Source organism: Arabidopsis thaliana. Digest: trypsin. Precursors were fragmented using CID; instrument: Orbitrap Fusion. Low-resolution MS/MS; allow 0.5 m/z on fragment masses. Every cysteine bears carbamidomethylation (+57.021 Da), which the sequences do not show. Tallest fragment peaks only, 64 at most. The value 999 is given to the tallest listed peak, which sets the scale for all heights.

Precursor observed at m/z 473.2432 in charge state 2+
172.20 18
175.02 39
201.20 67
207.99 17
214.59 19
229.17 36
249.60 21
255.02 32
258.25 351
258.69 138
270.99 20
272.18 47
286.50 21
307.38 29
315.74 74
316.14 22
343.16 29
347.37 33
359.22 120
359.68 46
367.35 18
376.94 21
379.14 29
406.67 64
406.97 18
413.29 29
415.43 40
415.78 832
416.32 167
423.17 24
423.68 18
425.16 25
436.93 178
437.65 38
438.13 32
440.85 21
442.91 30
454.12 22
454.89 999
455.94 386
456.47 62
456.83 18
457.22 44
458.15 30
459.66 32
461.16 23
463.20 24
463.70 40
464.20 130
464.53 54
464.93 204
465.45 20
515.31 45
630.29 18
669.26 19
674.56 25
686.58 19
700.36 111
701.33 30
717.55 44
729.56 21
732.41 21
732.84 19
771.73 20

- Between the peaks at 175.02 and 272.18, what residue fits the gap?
  The gap comes to 97.16. The residue that fits is proline (P), residue mass 97.05.

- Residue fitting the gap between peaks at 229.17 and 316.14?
  The residue mass of serine (S) is 87.03, which matches the gap of 86.97.

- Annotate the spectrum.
  175.02 (y1), 272.18 (y2), 515.31 (y4), 258.25 (y4^2+), 359.22 (y6^2+), 415.78 (y7^2+), 229.17 (b2), 316.14 (b3), 700.36 (y6-17), 413.29 (b4-18), 201.20 (a2), 464.20 (prec-18^2+), 701.33 (y6-17 isotope)

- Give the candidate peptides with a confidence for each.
  1. DISDSRPR	99%